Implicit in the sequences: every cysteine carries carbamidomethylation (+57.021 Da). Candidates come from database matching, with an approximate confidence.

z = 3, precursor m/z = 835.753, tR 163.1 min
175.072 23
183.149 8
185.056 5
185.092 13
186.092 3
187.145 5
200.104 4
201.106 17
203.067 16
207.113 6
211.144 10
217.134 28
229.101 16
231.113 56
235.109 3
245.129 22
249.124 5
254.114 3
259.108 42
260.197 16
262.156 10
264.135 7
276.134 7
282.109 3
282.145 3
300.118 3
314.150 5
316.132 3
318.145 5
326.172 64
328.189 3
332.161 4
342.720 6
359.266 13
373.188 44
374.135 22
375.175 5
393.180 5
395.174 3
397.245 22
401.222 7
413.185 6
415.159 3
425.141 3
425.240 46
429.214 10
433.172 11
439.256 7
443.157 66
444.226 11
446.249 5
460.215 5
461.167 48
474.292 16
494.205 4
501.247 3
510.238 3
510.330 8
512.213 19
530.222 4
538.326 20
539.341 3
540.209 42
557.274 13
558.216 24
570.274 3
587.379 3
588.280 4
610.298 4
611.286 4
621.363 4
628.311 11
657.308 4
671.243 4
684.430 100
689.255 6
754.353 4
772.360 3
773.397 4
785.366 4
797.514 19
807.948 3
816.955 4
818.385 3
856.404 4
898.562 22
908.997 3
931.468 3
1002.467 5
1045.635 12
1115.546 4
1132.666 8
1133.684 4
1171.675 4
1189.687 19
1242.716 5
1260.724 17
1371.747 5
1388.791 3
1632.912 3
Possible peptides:
* (pyro)-QFDSPMPSPFQAGSFTLPLDVIK	99%
Explained intensity: 86%
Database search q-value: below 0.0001
Protein match: Microtubule-associated protein (MAP2, A0ABI7YUH5)
Protein's organism: Felis catus
Observed mass: 2504.237 Da
Explained peaks:
175.072	DS-CO internal
183.149	LP-CO internal
185.056	DS-H2O internal
185.092	SP internal
200.104	QA internal
201.106	PM-CO internal
203.067	DS internal
207.113	SF-CO internal
211.144	LP internal
217.134	PF-CO internal
229.101	PM internal
231.113	a2
235.109	SF internal
245.129	PF internal
249.124	FT internal
259.108	b2
260.197	y2
264.135	PSP-H2O internal
276.134	FQ internal
282.109	DSP-H2O internal
282.145	PSP internal
300.118	DSP internal
314.150	SPF-H2O internal
316.132	SPM internal
326.172	PLD internal
328.189	LDV internal
332.161	SPF internal
342.720	y6++
359.266	y3
373.188	PFQ internal
374.135	b3
393.180	GSFT internal
413.185	SPMP internal
425.240	PLDV internal
429.214	PSPF internal
433.172	a4
439.256	LPLD internal
443.157	b4-H2O
444.226	PFQA internal
461.167	b4
474.292	y4
501.247	PFQAG internal
510.238	PMPSP internal
530.222	a5
538.326	PLDVI internal
540.209	b5-H2O
557.274	PSPFQ internal
558.216	b5
587.379	y5
588.280	PFQAGS internal
628.311	PSPFQA internal
657.308	PMPSPF internal
684.430	y6
689.255	b6
797.514	y7
807.948	y15-H2O++
816.955	y15++
898.562	y8
908.997	y17++
1045.635	y9
1132.666	y10
1171.675	y11-H2O
1189.687	y11
1242.716	y12-H2O
1260.724	y12
1371.747	y13-NH3
1388.791	y13
1632.912	y15

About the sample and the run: This sample is of Felis catus origin. Sample conditions: material: brain tissue; health: healthy. For digestion, trypsin was used. Instrument and fragmentation method: Q Exactive HF, HCD.